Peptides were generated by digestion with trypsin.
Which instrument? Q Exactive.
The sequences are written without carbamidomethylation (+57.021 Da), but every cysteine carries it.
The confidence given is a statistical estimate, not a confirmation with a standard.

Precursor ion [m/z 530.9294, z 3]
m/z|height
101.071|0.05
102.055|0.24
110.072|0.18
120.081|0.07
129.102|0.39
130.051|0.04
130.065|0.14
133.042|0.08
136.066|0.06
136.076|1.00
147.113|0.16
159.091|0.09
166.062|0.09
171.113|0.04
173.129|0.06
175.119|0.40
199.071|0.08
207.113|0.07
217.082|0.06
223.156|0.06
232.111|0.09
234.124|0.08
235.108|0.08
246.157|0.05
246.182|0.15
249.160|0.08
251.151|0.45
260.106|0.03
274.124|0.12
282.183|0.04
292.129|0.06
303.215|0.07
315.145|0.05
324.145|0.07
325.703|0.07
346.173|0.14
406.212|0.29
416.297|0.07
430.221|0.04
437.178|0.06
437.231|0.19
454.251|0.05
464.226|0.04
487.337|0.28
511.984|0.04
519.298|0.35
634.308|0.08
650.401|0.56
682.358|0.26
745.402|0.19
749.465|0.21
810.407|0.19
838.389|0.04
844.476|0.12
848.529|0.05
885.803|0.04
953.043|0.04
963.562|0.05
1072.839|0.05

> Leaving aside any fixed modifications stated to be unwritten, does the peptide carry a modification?
No, there is none to report.

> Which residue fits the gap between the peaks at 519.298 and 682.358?
Subtraction gives 163.060, which matches the residue mass of tyrosine (Y) (163.063).

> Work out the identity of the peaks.
Q immonium (101.071) | E immonium (102.055) | H immonium (110.072) | y1-H2O (129.102) | C(cam) immonium (133.042) | Y immonium (136.076) | y1 (147.113) | W immonium (159.091) | internal-SE-H2O (199.071) | internal-AY-CO (207.113) | internal-SE (217.082) | a2 (223.156) | internal-CV-CO (232.111) | internal-AY (235.108) | y2 (246.182) | b2 (251.151) | internal-CV (260.106) | internal-LC (274.124) | internal-GAY (292.129) | internal-WQ (315.145) | internal-HW (324.145) | y3 (406.212) | b3 (437.231) | y4 (519.298) | b5-H2O (634.308) | y5 (682.358) | b7 (838.389)

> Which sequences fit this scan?
LHWQSEGAYLCVK
Confidence in the match: almost certain, 99%
Alternatives: -

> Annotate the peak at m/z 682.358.
Ion: y5. m/z: 682.358. Corresponds to the last 5 residues (YLCVK), charge 1+.

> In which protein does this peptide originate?
Eukaryotic translation initiation factor 3 subunit B (prt-1, Q7S464), residues 417 to 429.

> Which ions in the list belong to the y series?
y1, y2, y3, y4 and y5.